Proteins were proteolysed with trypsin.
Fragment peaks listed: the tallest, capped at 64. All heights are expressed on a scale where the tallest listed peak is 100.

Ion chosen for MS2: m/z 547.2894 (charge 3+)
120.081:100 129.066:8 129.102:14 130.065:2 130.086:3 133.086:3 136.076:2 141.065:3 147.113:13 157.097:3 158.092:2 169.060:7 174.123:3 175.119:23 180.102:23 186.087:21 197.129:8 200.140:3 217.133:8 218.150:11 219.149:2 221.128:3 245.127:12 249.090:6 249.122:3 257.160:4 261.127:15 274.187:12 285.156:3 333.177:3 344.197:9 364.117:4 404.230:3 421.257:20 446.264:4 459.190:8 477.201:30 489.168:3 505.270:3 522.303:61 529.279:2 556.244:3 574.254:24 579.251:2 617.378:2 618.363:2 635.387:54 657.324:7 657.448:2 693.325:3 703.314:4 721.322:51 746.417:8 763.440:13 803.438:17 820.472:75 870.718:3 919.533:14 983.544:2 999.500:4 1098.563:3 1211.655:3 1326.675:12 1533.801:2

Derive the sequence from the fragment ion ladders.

The precursor's neutral mass is 1638.846 Da, given m/z 547.2894 and charge 3+.

The y series is read from the C-terminus and starts from water plus a proton (19.018):
y1 175.119: +156.101 = R
y2 274.187: +99.068 = V
y3 421.257: +147.070 = F
y4 522.303: +101.046 = T
y5 635.387: +113.084 = L/I
y6 763.440: +128.053 = Q
y7 820.472: +57.032 = G
y8 919.533: +99.061 = V
MH+ - last y ion: 720.32 = an unassigned stretch

b ions read from the N-terminal end; the starting point is a proton (1.007):
b2 261.127: +260.120 = tentatively L/I + M(+15.99), or P + Y, order unknown
b4 477.201: +216.074 = tentatively D + T, or E + S, order unknown
b5 574.254: +97.053 = P
b6 721.322: +147.068 = F

Partial sequence: (260.120 Da)(216.074 Da)PFVGQLTFVR. Leu and Ile weigh the same, so both are written L.

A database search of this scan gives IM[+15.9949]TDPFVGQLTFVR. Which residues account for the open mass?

IM[+15.9949] accounts for the 260.120 gap (calc. 260.119).
TD accounts for the 216.074 gap (calc. 216.075).
Calculated mass 1638.844 Da; observed 1638.846 Da.

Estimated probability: 0.99
Peak annotations: 175.119 [y1], 274.187 [y2], 421.257 [y3], 522.303 [y4], 635.387 [y5], 763.440 [y6], 820.472 [y7], 919.533 [y8], 261.127 [b2], 477.201 [b4], 574.254 [b5], 721.322 [b6], 158.092 [y1-NH3], 257.160 [y2-NH3], 404.230 [y3-NH3], 617.378 [y5-H2O], 618.363 [y5-NH3], 746.417 [y6-NH3], 803.438 [y7-NH3], 197.129 [b2-CH4SO], 459.190 [b4-H2O], 556.244 [b5-H2O], 657.324 [b6-CH4SO], 703.314 [b6-H2O], 693.325 [a6], 129.102 [int VG-CO], 157.097 [int VG], 186.087 [int GQ], 217.133 [int PF-CO], 221.128 [int TF-CO], 245.127 [int PF], 249.090 [int M[+15.9949]T], 249.122 [int TF], 285.156 [int VGQ], 344.197 [int PFV], 364.117 [int M[+15.9949]TD], 529.279 [int PFVGQ], 120.081 [imm. F]